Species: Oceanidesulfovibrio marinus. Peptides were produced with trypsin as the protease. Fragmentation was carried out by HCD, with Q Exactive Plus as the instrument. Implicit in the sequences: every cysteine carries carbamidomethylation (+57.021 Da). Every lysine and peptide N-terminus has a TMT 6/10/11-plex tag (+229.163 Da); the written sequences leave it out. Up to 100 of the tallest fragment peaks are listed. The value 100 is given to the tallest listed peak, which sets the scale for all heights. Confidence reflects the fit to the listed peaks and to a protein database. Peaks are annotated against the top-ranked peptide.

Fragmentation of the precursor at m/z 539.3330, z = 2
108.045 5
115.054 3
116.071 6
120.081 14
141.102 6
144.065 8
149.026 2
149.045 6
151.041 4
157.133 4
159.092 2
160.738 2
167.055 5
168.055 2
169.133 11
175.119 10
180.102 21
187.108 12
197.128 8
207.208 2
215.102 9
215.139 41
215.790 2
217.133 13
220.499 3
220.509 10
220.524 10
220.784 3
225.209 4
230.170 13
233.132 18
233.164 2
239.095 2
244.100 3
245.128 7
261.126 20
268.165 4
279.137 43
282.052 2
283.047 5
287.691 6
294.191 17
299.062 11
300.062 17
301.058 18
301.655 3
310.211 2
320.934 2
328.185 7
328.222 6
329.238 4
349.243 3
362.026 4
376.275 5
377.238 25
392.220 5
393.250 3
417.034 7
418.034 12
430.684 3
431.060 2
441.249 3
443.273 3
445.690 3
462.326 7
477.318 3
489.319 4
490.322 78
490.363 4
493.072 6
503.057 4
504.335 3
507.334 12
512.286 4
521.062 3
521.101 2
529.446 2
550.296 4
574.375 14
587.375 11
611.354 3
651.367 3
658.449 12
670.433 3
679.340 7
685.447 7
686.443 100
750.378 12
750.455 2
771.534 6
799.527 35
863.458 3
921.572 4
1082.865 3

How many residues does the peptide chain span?
The peptide has 7 residues.

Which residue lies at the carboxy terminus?
That is leucine or isoleucine (L/I).

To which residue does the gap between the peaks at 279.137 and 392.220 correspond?
The peaks are 113.083 apart, matching leucine or isoleucine (L/I) with residue mass 113.084.

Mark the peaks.
279.14 (y2 +M[+15.9949]L), 392.22 (y3 +I), 377.24 (b1 +F), 490.32 (b2 +I), 587.38 (b3 +P), 686.44 (b4 +V), 799.53 (b5 +I), 215.14 (y2-CH4SO), 261.13 (y2-H2O), 328.22 (y3-CH4SO), 349.24 (a1), 462.33 (a2), 658.45 (a4), 771.53 (a5), 507.33 (p-CH4SO^2), 310.21 (internal IPV), 120.08 (imm. F), 230.17 (whole tag)

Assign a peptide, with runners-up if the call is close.
FIPVIM[+15.9949]L
Assignment confidence: probable, 95%

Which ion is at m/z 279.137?
The peak at m/z 279.137 belongs to y2, i.e. the last 2 residues (ML), charge 1+.

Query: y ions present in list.
y2 and y3.

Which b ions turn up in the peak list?
b1, b2, b3, b4 and b5.